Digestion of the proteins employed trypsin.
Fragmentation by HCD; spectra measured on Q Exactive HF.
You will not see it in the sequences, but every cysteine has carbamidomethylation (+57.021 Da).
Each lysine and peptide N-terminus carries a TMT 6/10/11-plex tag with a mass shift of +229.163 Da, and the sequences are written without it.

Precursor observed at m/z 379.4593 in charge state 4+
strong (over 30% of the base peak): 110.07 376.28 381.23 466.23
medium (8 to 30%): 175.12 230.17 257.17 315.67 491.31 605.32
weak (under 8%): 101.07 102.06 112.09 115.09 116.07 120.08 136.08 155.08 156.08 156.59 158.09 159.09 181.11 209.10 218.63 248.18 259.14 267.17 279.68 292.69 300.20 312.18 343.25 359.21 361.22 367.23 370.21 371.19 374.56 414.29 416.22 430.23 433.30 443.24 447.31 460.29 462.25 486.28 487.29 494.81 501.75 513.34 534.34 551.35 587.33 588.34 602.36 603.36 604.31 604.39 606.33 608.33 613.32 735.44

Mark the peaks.
376.28 → y1
513.34 → y2
257.17 → y2++
292.69 → y3++
443.24 → y5++
315.67 → b3++
466.23 → b5++
501.75 → b6++
613.32 → b3-NH3
102.06 → immonium E
110.07 → immonium H
112.09 → immonium R-NH3
159.09 → immonium W
230.17 → intact tag

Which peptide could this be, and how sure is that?
1. REDWDAHK, 95%

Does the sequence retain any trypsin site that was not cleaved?
1 in total, after R1.

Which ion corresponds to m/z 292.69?
Peak m/z 292.69 -> y3++: the last 3 residues (AHK), charge 2+.

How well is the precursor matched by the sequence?
With a calculated m/z of 379.4584, the error comes to +2.5 ppm.

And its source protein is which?
Apical junction component 1 homolog (Ajm1, D3ZTF0), residues 700 to 707.